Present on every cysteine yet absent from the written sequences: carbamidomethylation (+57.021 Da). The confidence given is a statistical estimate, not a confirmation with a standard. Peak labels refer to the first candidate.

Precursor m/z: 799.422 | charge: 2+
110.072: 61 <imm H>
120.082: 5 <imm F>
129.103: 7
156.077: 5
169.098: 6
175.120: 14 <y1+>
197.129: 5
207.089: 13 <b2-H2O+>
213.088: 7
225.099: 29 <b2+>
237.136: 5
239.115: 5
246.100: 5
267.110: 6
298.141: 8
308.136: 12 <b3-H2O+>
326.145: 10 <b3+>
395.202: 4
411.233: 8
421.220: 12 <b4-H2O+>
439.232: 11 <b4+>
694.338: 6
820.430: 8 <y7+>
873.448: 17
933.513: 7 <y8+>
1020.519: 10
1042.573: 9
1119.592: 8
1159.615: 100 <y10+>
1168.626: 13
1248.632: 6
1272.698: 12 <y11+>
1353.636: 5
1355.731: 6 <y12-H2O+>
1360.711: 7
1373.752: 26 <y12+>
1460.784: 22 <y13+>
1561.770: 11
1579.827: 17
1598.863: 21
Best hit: HSTLPELFAEQVAR - 0.99
Formula: C71H112N20O22; Monoisotopic mass: 1596.8260 Da; Explained intensity: 63%; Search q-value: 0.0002; Protein: Tyrocidine synthase 3 (tycC3, A0ABY3YY77); Protein positions: 1472-1485; Stretches of unproven order: P5-E6, F8-A13

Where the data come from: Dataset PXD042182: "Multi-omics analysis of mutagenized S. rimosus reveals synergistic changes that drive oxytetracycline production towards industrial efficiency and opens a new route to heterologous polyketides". In terms of species, the sample is from Streptomyces rimosus subsp. rimosus. The sample: material: cells. Proteolysis: trypsin. Note that the instrument was Q Exactive HF. Fragment m/z values are singly charged equivalents where a charge could be assigned, and as recorded otherwise.